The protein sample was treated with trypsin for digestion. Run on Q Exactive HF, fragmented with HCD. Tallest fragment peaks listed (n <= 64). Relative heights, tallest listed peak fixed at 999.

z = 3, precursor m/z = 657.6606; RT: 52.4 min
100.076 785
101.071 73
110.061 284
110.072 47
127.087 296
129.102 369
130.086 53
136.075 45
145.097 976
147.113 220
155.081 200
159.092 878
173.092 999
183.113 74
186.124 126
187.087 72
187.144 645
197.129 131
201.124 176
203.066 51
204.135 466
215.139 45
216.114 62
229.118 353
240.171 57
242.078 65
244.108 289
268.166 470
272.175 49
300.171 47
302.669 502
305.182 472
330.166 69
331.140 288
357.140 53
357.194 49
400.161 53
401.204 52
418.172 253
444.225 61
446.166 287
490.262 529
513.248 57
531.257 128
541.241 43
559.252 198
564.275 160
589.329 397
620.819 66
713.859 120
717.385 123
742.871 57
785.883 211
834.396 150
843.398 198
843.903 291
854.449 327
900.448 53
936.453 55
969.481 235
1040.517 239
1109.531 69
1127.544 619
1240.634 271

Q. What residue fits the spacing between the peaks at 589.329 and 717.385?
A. The spacing comes out at 128.056. That corresponds to glutamine (Q), residue mass 128.059.

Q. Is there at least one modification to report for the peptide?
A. None.

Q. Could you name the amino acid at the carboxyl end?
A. K = lysine.

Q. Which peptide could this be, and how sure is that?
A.
* ATIDSGWLSADHQVGQTGK, near certain

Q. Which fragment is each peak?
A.
ion	m/z
b2	173.092
a2	145.097
imm(W)	159.092
internal TI-CO	187.144
y11	1127.544
y5	490.262
y3	305.182
b3-H2O	268.166
y2	204.135
y6	589.329
y1-H2O	129.102
internal ID	229.118
y8	854.449
y16^2 isotope	843.903
internal GW	244.108
internal SGW	331.140
internal DSGW	446.166
y12	1240.634
y10	1040.517
y9	969.481
y1	147.113
y15^2	785.883
b2-H2O	155.081
y16^2	843.398
internal LS	201.124
y11^2	564.275
y16-H2O^2	834.396
internal TI-H2O	197.129
y2-H2O	186.124
y7	717.385
y13^2	713.859
internal LS-H2O	183.113
imm(Q)	101.071
internal TID	330.166
y11-H2O	1109.531
y12^2	620.819
internal GW-CO	216.114
internal SGWL	444.225
y1-NH3	130.086
b4	401.204
internal DS	203.066
internal GWL	357.194
internal WL-CO	272.175
imm(H)	110.072
internal WL	300.171
internal TI	215.139

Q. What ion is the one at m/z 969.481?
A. The peak at m/z 969.481 comes from y9, that is, the last 9 residues (DHQVGQTGK), charge 1+.

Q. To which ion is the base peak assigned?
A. Identity of m/z 173.092: b2 - the first 2 residues (AT), charge 1+.